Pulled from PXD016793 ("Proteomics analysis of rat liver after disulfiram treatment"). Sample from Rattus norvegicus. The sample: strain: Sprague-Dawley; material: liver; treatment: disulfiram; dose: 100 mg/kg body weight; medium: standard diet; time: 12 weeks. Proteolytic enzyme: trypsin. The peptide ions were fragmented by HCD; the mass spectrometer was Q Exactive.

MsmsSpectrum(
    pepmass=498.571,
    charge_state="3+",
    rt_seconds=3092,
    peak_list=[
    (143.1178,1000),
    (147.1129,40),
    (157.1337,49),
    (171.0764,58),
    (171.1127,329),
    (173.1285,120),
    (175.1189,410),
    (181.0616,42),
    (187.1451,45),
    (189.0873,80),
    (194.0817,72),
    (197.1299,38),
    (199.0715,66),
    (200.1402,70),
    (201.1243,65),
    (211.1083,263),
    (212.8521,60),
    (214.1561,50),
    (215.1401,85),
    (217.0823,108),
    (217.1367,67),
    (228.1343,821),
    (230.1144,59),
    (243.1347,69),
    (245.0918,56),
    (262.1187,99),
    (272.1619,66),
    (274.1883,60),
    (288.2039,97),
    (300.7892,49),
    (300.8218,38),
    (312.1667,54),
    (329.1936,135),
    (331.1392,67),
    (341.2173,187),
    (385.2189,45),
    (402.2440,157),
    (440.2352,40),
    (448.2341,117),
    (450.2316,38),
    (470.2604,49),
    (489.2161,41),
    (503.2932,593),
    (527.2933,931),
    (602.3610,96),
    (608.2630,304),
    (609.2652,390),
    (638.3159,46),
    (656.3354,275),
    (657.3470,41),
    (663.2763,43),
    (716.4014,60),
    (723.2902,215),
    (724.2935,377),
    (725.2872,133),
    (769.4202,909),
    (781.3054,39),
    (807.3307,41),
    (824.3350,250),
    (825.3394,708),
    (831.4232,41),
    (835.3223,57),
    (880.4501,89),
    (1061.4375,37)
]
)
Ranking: {"FNSANEDNVTQVR": "99%"}
Mods: none
Elemental formula: C61H96N20O24
Backbone bonds with an ion: 8 of 12
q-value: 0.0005
From protein: Catalase (Cat, P04762)
Position in protein: 432-444
Species: Rattus norvegicus
Order not shown by the fragments: F1-N2, S3-E6
Fragment assignments: y1 = 175.1189 | y2 = 274.1883 | y3 = 402.2440 | y4 = 503.2932 | y5 = 602.3610 | y6 = 716.4014 | y7 = 831.4232 | b2 = 262.1187 | b6 = 663.2763 | y3-NH3 = 385.2189 | b2-NH3 = 245.0918 | b3-H2O = 331.1392